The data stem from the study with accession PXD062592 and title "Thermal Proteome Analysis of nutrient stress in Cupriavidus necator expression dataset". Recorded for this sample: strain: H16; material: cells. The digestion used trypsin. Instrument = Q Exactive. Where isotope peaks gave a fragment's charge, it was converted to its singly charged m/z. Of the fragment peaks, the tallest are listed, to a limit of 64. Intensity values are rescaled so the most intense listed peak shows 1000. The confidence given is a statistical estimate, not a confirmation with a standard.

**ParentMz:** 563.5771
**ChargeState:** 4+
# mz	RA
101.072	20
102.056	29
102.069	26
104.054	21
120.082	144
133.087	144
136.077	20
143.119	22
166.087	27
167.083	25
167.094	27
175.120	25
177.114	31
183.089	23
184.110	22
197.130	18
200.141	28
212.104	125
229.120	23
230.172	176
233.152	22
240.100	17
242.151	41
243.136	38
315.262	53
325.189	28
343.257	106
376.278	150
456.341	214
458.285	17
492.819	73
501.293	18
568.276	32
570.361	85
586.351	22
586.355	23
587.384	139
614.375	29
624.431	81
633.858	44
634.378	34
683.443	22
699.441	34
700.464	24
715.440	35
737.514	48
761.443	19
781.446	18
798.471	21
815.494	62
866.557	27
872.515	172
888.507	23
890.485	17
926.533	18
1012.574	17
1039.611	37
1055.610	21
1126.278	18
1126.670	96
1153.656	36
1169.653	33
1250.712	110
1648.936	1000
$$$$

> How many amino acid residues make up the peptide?
Number of residues: 15.

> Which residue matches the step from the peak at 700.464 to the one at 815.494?
Taking the difference yields 115.030, in agreement with aspartate (D), residue mass 115.027.

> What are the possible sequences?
{"(+229.16)-ILMLDGLP(+15.99)NLQDLH(+57.02)K(+229.16)": "90%"}

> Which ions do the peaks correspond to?
101.07: immonium Q, 104.05: immonium M, 230.17: tag ion, 315.26: a(1), 343.26: b(1), 376.28: y(1), 456.34: b(2), 570.36: y(2), 587.38: b(3), 633.86: y(8)^2, 683.44: y(3), 700.46: b(4), 781.45: y(4)-17, 798.47: y(4), 815.49: b(5), 872.52: b(6), 926.53: y(5), 1039.61: y(6), 1153.66: y(7)

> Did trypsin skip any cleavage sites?
None present.

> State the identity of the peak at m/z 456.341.
m/z 456.341 is assigned as b(2), that is, the first 2 residues (IL), charge 1+.